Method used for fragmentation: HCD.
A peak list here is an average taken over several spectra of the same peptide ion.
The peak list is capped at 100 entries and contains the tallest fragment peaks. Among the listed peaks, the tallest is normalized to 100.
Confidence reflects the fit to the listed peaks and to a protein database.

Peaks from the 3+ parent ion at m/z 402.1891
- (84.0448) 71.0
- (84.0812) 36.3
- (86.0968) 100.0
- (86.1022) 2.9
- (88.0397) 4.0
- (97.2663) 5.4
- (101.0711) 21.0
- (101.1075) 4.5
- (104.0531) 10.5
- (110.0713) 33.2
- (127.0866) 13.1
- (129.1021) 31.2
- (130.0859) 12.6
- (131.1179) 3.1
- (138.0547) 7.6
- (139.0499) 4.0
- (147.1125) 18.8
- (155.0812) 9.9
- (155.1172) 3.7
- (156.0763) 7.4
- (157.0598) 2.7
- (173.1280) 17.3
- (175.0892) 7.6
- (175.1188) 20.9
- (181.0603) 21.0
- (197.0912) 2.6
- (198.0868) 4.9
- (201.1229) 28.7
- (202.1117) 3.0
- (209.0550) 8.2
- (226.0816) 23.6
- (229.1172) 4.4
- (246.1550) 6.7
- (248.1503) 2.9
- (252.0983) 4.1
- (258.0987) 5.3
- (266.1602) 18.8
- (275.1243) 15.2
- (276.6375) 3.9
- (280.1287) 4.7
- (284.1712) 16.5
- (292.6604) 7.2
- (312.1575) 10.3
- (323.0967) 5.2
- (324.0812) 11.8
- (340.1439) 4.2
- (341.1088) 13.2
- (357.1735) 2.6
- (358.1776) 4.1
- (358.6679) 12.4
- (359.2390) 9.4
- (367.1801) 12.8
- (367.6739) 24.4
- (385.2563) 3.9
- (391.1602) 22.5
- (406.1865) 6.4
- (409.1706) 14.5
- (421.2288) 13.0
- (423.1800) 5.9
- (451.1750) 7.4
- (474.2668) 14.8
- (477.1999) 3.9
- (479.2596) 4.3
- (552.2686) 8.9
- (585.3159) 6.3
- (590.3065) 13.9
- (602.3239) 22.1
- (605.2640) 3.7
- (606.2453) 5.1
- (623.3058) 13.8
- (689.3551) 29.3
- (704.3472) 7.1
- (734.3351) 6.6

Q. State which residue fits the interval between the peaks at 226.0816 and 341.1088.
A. The residue matching the gap of 115.0272 is aspartate (D), residue mass 115.0269.

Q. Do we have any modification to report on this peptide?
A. Yes (cyclisation to pyroglutamate on Q1).

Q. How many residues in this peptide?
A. The peptide is 10 residues long.

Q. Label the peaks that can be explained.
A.
* 147.1125 = y1
* 284.1712 = y2
* 421.2288 = y3
* 552.2686 = y4
* 276.6375 = y4(2+)
* 623.3058 = y5
* 312.1575 = y5(2+)
* 226.0816 = b2
* 341.1088 = b3
* 129.1021 = y1-18
* 130.0859 = y1-17
* 266.1602 = y2-18
* 734.3351 = y6-17
* 367.6739 = y6-17(2+)
* 209.0550 = b2-17
* 323.0967 = b3-18
* 324.0812 = b3-17
* 84.0448 = a1
* 198.0868 = a2
* 201.1229 = internal DL-28
* 229.1172 = internal DL
* 275.1243 = internal HH
* 340.1439 = internal AMH
* 357.1735 = internal DLQ
* 477.1999 = internal AMHH
* 84.0812 = immonium K-17
* 86.0968 = immonium L/I
* 88.0397 = immonium D
* 101.0711 = immonium Q
* 101.1075 = immonium K
* 104.0531 = immonium M
* 110.0713 = immonium H

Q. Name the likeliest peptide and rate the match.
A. Q[Gln->pyro-Glu]NDLQAMHHK [very strong]

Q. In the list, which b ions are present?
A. b2 and b3.